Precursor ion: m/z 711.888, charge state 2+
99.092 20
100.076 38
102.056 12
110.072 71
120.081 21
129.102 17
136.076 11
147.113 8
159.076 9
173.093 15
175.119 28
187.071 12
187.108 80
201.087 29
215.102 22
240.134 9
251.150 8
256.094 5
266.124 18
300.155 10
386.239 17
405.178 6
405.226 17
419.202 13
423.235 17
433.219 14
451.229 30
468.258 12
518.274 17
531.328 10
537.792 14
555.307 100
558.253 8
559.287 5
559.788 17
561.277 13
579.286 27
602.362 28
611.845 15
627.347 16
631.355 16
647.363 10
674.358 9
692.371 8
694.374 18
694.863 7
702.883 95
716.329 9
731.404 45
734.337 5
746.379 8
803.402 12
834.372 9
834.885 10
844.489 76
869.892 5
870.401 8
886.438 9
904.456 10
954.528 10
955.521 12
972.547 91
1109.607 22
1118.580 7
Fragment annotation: y1 +R (175.119), y5 (531.328), y6 +A (602.362), y7 +E (731.404), y8 +L (844.489), y9 +Q (972.547), y10 +H (1109.607), y10²⁺ (555.307), y11²⁺ +L (611.845), y12²⁺ +A (647.363), b2 +EA (201.087), b4 +LH (451.229), b5 +Q (579.286), b6 +L (692.371), y9-H2O (954.528), y9-NH3 (955.521), b4-H2O (433.219), b5-H2O (561.277), b6-H2O (674.358), b7-H2O (803.402), a1 (102.056), a2 (173.093), a4 (423.235), precursor-H2O²⁺ (702.883), int(AS) (159.076), int(LH) (251.150), int(HQ) (266.124), imm. H (110.072)
Candidates, best first: {"EALHQLEASGLVR": 0.99}
Elemental formula: C61H103N19O20; Share of listed intensity explained: 62%; Bond coverage: 9 of 12; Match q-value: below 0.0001; Source protein: Transcriptional regulator, GntR family (Pden_1722, A1B2S5); Protein positions: 47-59; Protein's organism: Paracoccus denitrificans
Probable co-eluting peptide: RFDVIDGTAEAGDSDITDHAEPGSPAAK (4+), giving y1 (147.113), y4 (386.239), b3 (419.202), b4 (518.274), y7 (627.347), b5 (631.355), b6 (746.379), b8 (904.456)

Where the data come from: This one is from Paracoccus denitrificans SD1. Conditions of this sample: material: cells. Digestion enzyme: trypsin. Spectra were acquired by HCD fragmentation; the instrument was Orbitrap Exploris 480.